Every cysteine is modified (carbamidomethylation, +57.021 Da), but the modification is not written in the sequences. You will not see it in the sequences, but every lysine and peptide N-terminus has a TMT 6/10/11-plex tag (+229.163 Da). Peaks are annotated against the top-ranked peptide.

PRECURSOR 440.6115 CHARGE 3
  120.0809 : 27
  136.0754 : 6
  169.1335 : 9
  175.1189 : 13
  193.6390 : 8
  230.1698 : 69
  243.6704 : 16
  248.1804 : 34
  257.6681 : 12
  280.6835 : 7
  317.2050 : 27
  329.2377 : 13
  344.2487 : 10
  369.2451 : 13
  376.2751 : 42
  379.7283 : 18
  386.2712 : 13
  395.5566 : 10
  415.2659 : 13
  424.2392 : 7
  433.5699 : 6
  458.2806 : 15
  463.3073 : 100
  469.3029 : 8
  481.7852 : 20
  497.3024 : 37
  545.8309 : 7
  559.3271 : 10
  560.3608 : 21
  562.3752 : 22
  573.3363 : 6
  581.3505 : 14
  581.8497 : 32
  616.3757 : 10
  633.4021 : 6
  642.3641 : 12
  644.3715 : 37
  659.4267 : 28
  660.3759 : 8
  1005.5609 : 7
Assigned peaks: [(376.2751, "y1"), (463.3073, "y2"), (562.3752, "y3"), (659.4267, "y4"), (386.2712, "b1"), (193.6390, "b1++"), (257.6681, "b2++"), (379.7283, "b4++"), (497.3024, "b2-NH3"), (644.3715, "b3-NH3"), (633.4021, "a3"), (120.0809, "Imm-F"), (230.1698, "whole tag")]
ID: RQFPVSK
Confidence: 99%
Modified residues: only the fixed ones
Molecular formula: C55[13C]8H104N14[15N]2O14
Calculated mass: 1318.8127 Da
Precursor error: -0.0 ppm
Share of listed intensity explained: 54%
Cleavages seen: 6 of 6
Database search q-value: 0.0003
From protein: Plasma alpha-L-fucosidase (FUCA2, Q9BTY2)
Residues: 202-208
Protein's organism: Homo sapiens
Residues the ladder does not order: none

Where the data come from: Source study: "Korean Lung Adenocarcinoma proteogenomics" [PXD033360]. The specimen is from Homo sapiens. Sample conditions: material: lung tissue; clinical group: never-smoker lung adenocarcinoma without EGFR or ALK alteration; extract: tryptic peptides, high-pH reversed-phase fraction, global proteome; fraction: 15. Protein cleavage by trypsin. Peptides were fragmented with HCD and the spectra were recorded on Q Exactive.